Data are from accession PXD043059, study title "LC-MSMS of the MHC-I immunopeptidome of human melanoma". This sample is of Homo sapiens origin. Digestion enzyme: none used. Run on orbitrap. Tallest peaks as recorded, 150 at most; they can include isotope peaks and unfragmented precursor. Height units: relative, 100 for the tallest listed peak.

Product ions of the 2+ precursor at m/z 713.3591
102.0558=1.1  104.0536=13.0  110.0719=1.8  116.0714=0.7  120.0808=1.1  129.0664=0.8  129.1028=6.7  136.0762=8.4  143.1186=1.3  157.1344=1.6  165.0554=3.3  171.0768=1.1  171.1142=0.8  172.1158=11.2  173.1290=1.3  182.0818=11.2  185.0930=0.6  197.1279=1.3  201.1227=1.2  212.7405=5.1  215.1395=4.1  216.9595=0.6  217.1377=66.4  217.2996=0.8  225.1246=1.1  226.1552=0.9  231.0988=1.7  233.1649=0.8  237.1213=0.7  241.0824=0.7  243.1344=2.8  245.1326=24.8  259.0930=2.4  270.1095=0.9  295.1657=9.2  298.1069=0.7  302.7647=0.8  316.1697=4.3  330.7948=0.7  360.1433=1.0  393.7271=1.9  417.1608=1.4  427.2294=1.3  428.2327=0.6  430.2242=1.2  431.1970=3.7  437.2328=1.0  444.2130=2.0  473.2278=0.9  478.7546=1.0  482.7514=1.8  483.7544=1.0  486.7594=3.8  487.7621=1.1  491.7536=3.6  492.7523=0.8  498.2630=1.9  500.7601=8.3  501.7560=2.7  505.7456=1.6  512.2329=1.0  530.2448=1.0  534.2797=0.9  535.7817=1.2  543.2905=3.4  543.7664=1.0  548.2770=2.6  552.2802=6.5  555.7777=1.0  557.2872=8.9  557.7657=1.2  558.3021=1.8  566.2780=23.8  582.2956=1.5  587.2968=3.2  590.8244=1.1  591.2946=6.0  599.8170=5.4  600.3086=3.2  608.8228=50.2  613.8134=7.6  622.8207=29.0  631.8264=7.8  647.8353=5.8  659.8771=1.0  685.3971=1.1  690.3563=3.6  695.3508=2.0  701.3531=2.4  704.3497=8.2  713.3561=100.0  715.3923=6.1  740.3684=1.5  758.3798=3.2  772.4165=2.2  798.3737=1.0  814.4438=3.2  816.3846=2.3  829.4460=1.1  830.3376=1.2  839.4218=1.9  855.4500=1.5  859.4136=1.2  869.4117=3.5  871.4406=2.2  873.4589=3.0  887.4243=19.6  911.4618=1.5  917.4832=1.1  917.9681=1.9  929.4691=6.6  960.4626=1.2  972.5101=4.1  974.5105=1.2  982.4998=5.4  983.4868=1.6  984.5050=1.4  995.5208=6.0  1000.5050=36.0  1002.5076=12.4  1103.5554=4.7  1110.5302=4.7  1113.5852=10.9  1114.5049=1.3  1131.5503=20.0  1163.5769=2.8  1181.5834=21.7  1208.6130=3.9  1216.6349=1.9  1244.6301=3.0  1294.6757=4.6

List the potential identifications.
MLADRKGTEELY
Chance of being right: 99%

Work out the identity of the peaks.
102.0558 (imm(E)), 104.0536 (imm(M)), 136.0762 (imm(Y)), 182.0818 (y1), 215.1395 (internal-EL-CO), 217.1377 (a2), 225.1246 (internal-EL-H2O), 231.0988 (internal-TE), 241.0824 (internal-EE-H2O), 243.1344 (internal-EL), 245.1326 (b2), 259.0930 (internal-EE), 295.1657 (y2), 316.1697 (b3), 360.1433 (internal-TEE), 417.1608 (internal-GTEE), 431.1970 (b4), 437.2328 (b8²⁺), 473.2278 (internal-TEEL), 498.2630 (y8²⁺), 501.7560 (b9²⁺), 555.7777 (y9²⁺), 557.7657 (b10-NH3²⁺), 566.2780 (b10²⁺), 582.2956 (y10-H2O²⁺), 587.2968 (b5), 591.2946 (y10²⁺), 613.8134 (b11-H2O²⁺), 622.8207 (b11²⁺), 647.8353 (y11²⁺), 704.3497 (precursor-H2O²⁺), 713.3561 (precursor²⁺), 715.3923 (b6), 772.4165 (b7), 839.4218 (y7), 855.4500 (b8-H2O), 873.4589 (b8), 974.5105 (a9), 984.5050 (b9-H2O), 995.5208 (y8), 1002.5076 (b9), 1103.5554 (a10), 1131.5503 (b10), 1163.5769 (y10-H2O), 1181.5834 (y10), 1216.6349 (a11), 1244.6301 (b11), 1294.6757 (y11)

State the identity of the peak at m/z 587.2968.
You are looking at b5 at m/z 587.2968, which corresponds to the first 5 residues (MLADR), charge 1+.